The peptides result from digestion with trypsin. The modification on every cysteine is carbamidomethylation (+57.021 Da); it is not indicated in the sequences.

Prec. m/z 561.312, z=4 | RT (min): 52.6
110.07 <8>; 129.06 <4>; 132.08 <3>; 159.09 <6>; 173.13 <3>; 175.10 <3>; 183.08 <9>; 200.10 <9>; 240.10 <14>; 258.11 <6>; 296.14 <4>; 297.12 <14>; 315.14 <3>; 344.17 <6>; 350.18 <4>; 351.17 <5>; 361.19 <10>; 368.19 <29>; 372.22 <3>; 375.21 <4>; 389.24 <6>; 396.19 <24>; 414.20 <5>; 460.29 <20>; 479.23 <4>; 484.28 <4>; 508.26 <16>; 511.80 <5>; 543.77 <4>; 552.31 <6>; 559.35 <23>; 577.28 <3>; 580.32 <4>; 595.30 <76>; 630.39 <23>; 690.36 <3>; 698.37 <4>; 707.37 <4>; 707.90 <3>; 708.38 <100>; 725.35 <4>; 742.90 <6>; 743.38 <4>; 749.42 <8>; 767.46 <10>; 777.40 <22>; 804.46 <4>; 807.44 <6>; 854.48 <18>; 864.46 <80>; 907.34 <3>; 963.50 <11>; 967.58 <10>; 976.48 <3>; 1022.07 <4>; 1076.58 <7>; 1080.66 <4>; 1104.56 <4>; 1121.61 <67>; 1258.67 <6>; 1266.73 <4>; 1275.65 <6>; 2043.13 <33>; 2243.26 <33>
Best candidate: AQPIRWSHWILSHAVALTR - 0.99
PTMs: none; Chemical formula: C104H160N32O24; Theoretical neutral mass: 2241.2283 Da; Intensity explained: 38%; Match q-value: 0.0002; Order not fixed by the main ion series: A1-Q2, P3-H8, L17-R19
Annotation: 110.07 (imm. H); 159.09 (imm. W); 183.08 (b2-NH3); 200.10 (b2); 368.19 (b6-NH3^2); 372.22 (y3-NH3); 375.21 (y7-H2O^2); 389.24 (y3); 460.29 (y4); 484.28 (y9^2); 559.35 (y5); 630.39 (y6); 749.42 (y7-H2O); 767.46 (y7); 854.48 (y8); 967.58 (y9); 976.48 (b8); 1022.07 (y17^2); 1080.66 (y10); 1121.61 (precursor^2); 1258.67 (b10-NH3); 1266.73 (y11); 1275.65 (b10); 2043.13 (y17)